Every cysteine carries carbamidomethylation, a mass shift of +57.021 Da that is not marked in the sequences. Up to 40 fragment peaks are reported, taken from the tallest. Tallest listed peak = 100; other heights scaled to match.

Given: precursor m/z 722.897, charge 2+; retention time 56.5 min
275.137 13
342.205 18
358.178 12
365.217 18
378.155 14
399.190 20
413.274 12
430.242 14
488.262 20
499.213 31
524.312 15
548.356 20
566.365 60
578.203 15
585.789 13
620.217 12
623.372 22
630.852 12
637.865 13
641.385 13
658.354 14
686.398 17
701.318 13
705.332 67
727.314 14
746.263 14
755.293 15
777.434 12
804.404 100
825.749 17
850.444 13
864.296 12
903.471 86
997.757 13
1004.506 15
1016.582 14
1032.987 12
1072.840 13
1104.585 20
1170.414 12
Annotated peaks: y7 at 804.404, y8 at 903.471, y6 at 705.332, b6-H2O at 623.372, b3 at 342.205, y9 at 1004.506, b5-H2O at 524.312, b6 at 641.385
Proposed sequence: LVEVTVVDMNGIR (90%)
Modified residues: none | Chemical formula: C62H109N17O20S | Calculated monoisotopic mass: 1443.7755 Da | Bond coverage: 5 of 12 | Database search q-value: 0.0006 | From protein: Mitochondrial NADH:ubiquinone oxidoreductase 19 kDa subunit (CHLRE_02g100200v5, Q6QAY1) | Position in protein: 52-64 | Taxon: Chlamydomonas reinhardtii | Order not fixed by the main ion series: L1-E3, D8-R13

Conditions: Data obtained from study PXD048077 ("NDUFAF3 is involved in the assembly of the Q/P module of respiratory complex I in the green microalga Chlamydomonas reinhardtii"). Sample organism: Chlamydomonas reinhardtii. Recorded for this sample: material: purified mitochondria; extract: immunoprecipitation eluate. Proteins were cut into peptides with trypsin. Instrument: Q Exactive.